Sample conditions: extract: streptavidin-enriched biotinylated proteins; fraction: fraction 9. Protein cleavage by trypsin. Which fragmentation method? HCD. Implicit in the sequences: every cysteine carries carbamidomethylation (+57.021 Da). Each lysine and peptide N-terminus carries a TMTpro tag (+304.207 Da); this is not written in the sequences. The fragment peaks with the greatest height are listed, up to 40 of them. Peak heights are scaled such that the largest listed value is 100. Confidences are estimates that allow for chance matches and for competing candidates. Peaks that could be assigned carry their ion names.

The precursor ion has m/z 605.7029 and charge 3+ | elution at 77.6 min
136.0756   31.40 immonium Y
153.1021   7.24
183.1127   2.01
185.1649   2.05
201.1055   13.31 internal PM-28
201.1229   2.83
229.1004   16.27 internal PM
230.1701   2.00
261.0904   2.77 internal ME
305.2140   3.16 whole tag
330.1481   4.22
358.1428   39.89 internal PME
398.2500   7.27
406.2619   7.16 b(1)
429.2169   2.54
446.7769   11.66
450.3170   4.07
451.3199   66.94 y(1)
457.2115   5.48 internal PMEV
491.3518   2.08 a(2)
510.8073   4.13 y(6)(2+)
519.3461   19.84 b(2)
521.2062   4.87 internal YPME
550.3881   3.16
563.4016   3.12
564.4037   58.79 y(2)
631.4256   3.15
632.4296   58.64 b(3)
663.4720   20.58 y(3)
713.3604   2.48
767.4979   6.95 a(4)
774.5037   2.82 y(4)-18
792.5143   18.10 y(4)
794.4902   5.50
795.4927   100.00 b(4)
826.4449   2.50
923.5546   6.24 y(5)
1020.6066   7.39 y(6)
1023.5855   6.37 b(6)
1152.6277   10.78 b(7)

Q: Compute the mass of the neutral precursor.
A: Computed: 1814.087 Da. Method: (m/z − 1.00728) × 3.

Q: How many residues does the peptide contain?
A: It contains 10 residues.

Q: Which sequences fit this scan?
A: TIIYPMEVLK
Match confidence: 99%